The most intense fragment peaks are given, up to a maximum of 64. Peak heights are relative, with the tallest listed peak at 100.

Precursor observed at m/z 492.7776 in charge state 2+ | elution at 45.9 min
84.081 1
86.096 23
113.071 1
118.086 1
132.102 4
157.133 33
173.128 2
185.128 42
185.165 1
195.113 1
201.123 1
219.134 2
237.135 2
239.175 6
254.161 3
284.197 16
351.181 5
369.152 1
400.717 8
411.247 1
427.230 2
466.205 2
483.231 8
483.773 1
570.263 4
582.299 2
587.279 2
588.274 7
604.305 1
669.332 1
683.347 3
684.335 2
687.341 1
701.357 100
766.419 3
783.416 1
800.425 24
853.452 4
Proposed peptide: ALVPRNDSL
P(correct): 0.99
Modifications: none
Chemical formula: C42H73N13O14
From protein: Holliday junction recognition protein (HJURP, Q8NCD3)
Protein positions: 226-234
Precursor neutral mass: 983.541 Da
Order not fixed by the main ion series: A1-L2, R5-D7
Annotated peaks: 86.096 = immonium L/I; 132.102 = y1; 157.133 = a2; 185.128 = b2; 201.123 = y2-H2O; 219.134 = y2; 254.161 = internal-PR; 284.197 = b3; 351.181 = y6 2+; 400.717 = y7 2+; 427.230 = b8 2+; 483.231 = internal-PRND; 483.773 = precursor-H2O 2+; 570.263 = internal-PRNDS; 587.279 = y5-NH3; 604.305 = y5; 683.347 = y6-H2O; 684.335 = y6-NH3; 701.357 = y6; 766.419 = b7; 800.425 = y7; 853.452 = b8

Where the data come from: Source organism: Homo sapiens. Sample details: run type: fraction series; strain: SK-N-MC expressing HLA-A*02:01; material: cells; health: Ewing sarcoma; treatment: interferon gamma; dose: 100 IU/mL; time: 24 h; extract: HLA class I peptides (bb7.2 immunoprecipitation); fraction: 5. The peptides under study were measured in the absence of a protease digestion step. Instrument = Orbitrap Fusion; fragmentation = HCD.